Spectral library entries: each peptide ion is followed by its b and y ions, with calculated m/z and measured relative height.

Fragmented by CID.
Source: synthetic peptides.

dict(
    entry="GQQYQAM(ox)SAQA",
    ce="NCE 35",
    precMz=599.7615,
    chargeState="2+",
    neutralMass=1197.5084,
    data=[(186.087, 1, "b2"), (218.114, 16, "y2"), (289.151, 5, "y3"), (314.146, 16, "b3"), (376.183, 58, "y4"), (477.209, 66, "b4"), (523.218, 49, "y5"), (594.255, 4, "y6"), (605.268, 16, "b5"), (676.305, 47, "b6"), (722.314, 48, "y7"), (823.340, 100, "b7"), (885.377, 16, "y8"), (910.372, 15, "b8"), (981.409, 45, "b9")]
)

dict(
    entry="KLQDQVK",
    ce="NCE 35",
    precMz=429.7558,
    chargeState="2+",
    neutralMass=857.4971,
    data=[(147.113, 29, "y1"), (242.186, 5, "b2"), (243.140, 9, "b4^2"), (245.137, 1, "y4^2"), (307.169, 2, "b5^2"), (309.166, 13, "y5^2"), (356.703, 26, "b6^2"), (365.708, 100, "y6^2"), (374.240, 22, "y3"), (485.272, 48, "b4"), (489.267, 1, "y4"), (613.330, 1, "b5"), (617.325, 22, "y5"), (712.399, 9, "b6"), (730.409, 15, "y6")]
)

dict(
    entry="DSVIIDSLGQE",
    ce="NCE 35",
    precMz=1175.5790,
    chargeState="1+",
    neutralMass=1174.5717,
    data=[(415.219, 5, "b4"), (446.225, 2, "y4"), (528.303, 13, "b5"), (533.257, 11, "y5"), (643.330, 6, "b6"), (648.284, 19, "y6"), (730.362, 30, "b7"), (761.368, 23, "y7"), (843.446, 75, "b8"), (874.452, 18, "y8"), (900.467, 46, "b9"), (973.520, 3, "y9"), (1028.526, 100, "b10"), (1060.552, 3, "y10")]
)

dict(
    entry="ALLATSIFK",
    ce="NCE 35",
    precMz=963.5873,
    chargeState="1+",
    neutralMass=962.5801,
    data=[(294.181, 19, "y2"), (298.213, 12, "b3"), (369.250, 15, "b4"), (407.265, 40, "y3"), (470.297, 22, "b5"), (494.297, 100, "y4"), (557.329, 44, "b6"), (595.345, 85, "y5"), (666.382, 81, "y6"), (670.413, 23, "b7"), (779.466, 63, "y7"), (817.482, 18, "b8"), (892.550, 3, "y8")]
)